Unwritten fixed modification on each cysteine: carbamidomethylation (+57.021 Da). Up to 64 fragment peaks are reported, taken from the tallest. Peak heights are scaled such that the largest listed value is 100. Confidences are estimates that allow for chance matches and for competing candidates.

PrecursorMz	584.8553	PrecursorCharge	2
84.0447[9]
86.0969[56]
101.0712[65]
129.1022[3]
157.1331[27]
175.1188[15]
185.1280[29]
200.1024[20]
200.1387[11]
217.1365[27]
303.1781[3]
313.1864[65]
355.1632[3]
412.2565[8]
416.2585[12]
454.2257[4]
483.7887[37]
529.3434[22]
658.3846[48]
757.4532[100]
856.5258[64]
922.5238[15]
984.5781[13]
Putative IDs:
1. LAQVVELLQR (confidence 0.98)
PTMs: none | Elemental formula: C52H93N15O15 | Precursor mass error: -1.3 ppm | Explained intensity: 91% | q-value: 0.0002 | Source protein: Magnesium transporter MgtE (mgtE, Q88EJ1) | Residues: 17-26 | Taxon: Pseudomonas putida | Precursor neutral mass: 1167.696 Da
Fragment assignments:
  757.4532 y6
  101.0712 Q immonium
  313.1864 b3
  856.5258 y7
  86.0969 L/I immonium
  658.3846 y5
  483.7887 y8-H2O++
  185.1280 b2
  157.1331 a2
  529.3434 y4
  200.1024 int. AQ
  175.1188 y1
  984.5781 y8
  416.2585 y3
  84.0447 E-H2O immonium
  412.2565 b4
  303.1781 y2

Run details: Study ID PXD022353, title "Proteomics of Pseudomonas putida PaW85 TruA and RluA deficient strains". Derived from Pseudomonas putida KT2440. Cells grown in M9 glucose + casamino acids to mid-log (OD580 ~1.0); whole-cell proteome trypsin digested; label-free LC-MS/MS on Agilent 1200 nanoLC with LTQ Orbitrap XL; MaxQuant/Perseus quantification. Experimental condition: strain: PaW85 (KT2440 isogenic); material: whole cells; genotype: wild type; medium: M9 glucose + casamino acids; time: mid-log phase. Proteolysis: trypsin. For these measurements the instrument was LTQ Orbitrap XL.